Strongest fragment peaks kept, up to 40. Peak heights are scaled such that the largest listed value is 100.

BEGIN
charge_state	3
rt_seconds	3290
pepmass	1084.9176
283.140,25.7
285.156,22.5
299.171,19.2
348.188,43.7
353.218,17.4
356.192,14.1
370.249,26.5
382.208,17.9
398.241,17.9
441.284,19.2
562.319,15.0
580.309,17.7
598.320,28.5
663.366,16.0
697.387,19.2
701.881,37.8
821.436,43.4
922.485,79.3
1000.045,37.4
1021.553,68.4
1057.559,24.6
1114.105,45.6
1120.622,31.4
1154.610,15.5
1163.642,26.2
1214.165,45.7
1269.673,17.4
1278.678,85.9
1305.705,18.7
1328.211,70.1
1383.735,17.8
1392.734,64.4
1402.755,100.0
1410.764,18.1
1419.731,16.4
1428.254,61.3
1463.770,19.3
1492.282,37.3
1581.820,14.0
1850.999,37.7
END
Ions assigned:
  283.140 internal-PGQ
  285.156 internal-GQV
  299.171 internal-VGAA
  348.188 y4
  382.208 internal-PGQV
  398.241 b5
  562.319 y6
  580.309 b7-H2O
  598.320 b7
  663.366 y7
  697.387 b8
  701.881 y15^2
  821.436 y9
  922.485 y10
  1000.045 y20^2
  1021.553 y11
  1057.559 y21^2
  1114.105 y22^2
  1120.622 y12
  1163.642 y23^2
  1214.165 y24^2
  1269.673 y25-H2O^2
  1278.678 y25^2
  1305.705 y14
  1328.211 y26^2
  1383.735 y27-H2O^2
  1392.734 y27^2
  1402.755 y15
  1410.764 b14
  1419.731 y28-NH3^2
  1428.254 y28^2
  1463.770 y29^2
  1492.282 y30^2
  1850.999 b18
Putative peptide: LGVGAAEVETVLDRPETLPGQVVTGTTTISGGK, near certain
Modified residues: none | Monoisotopic mass: 3251.7249 Da | Mass error: +1.9 ppm | Intensity explained: 92% | Taxon: Frankia alni | Residues whose order the peaks leave open: L1-V3, P15-L18, G20-Q21, G25-T26, T28-I29, S30-K33

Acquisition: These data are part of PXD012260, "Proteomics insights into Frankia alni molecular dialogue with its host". The sample material stems from Frankia alni ACN14a. Experimental condition: strain: ACN14a. Protease: trypsin. Spectra were acquired on Q Exactive.